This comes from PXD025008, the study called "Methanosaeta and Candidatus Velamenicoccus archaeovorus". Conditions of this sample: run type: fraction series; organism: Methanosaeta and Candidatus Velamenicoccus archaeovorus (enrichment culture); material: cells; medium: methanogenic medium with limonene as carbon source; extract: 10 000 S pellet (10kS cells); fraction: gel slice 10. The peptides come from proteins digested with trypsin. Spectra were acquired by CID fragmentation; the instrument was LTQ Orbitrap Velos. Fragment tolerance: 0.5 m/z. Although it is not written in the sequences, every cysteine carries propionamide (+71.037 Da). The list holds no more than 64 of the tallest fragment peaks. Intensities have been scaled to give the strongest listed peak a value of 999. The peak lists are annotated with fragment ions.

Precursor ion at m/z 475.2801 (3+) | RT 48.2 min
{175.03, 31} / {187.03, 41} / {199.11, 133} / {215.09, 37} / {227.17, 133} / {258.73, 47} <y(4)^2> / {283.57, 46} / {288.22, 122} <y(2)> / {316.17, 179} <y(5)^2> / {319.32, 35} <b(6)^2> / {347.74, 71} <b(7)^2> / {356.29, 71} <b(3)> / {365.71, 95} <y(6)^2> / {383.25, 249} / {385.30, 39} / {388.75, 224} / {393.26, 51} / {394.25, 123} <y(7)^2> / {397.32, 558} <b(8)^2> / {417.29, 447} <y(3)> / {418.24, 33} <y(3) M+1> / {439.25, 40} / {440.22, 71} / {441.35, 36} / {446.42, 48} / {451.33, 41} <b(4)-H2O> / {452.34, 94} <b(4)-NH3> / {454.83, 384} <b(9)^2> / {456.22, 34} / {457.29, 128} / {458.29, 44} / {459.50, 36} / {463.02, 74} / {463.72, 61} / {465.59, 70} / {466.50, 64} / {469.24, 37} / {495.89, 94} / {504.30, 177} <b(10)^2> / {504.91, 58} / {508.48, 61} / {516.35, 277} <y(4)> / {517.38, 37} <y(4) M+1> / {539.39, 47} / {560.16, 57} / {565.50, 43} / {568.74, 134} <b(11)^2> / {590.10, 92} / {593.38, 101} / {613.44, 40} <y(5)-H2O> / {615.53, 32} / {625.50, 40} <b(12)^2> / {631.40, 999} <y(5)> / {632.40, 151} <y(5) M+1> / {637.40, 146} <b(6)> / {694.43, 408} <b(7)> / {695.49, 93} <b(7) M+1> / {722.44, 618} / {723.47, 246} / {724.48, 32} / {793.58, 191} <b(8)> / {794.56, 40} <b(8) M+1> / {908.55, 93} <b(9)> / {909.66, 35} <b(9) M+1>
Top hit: KLNLPAGVDVEIR (confidence 99%)
Mods: none; Formula: C63H110N18O19; Calculated mass: 1422.8195 Da; Mass error: -0.7 ppm; Matched intensity: 62%; Cleavages seen: 8 of 12; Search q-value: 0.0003; Measured neutral mass: 1422.818 Da